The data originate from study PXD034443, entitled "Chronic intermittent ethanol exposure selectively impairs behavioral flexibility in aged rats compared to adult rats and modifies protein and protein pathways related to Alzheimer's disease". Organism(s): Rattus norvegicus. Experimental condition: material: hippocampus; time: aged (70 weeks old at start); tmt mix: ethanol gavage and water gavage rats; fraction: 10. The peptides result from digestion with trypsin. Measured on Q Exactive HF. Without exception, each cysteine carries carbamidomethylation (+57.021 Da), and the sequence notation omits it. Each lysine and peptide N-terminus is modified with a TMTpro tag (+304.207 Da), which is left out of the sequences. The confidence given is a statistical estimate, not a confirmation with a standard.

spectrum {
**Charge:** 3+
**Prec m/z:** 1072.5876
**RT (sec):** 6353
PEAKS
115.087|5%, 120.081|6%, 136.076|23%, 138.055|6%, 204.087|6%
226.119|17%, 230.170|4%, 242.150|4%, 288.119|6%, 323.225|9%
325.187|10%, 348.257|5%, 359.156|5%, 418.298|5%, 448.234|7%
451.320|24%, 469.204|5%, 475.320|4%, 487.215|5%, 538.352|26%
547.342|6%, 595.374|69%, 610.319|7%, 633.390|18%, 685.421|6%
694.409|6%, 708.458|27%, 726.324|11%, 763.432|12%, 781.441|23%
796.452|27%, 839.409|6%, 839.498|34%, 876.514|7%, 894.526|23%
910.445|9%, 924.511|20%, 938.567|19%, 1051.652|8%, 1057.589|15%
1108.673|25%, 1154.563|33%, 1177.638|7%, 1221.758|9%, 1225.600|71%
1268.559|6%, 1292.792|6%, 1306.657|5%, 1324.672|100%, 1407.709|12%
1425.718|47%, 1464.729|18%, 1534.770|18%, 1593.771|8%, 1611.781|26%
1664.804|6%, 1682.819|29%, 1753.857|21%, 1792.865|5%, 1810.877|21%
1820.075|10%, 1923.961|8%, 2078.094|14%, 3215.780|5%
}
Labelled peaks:
- immonium Y, 136.076
- int. AGL, 242.150
- int. TGE, 288.119
- int. TGEA, 359.156
- y1+, 451.320
- y2+, 538.352
- y3+, 595.374
- b3+, 633.390
- y4+, 708.458
- b4+, 796.452
- y5+, 839.498
- b5+, 924.511
- y6+, 938.567
- y7+, 1051.652
- y8+, 1108.673
- b7+, 1154.563
- y9+, 1221.758
- b8+, 1225.600
- y10+, 1292.792
- b9-H2O+, 1306.657
- b9+, 1324.672
- b10-H2O+, 1407.709
- b10+, 1425.718
- b11-H2O+, 1464.729
- b12-H2O+, 1593.771
- b12+, 1611.781
- b13-H2O+, 1664.804
- b13+, 1682.819
- b14+, 1753.857
- b15-H2O+, 1792.865
- b15+, 1810.877
- b16+, 1923.961
Hits: {"TNLYQDDAVTGEAAGLALGLVMLGSK": "firm"}
PTMs: only the fixed ones
Monoisotopic mass: 3214.7405 Da
Mass error: +0.2 ppm
Share of listed intensity explained: 73%
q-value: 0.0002
Taxon: Rattus norvegicus
Neutral mass: 3214.741 Da
Stretches of unproven order: T1-L3, G11-E12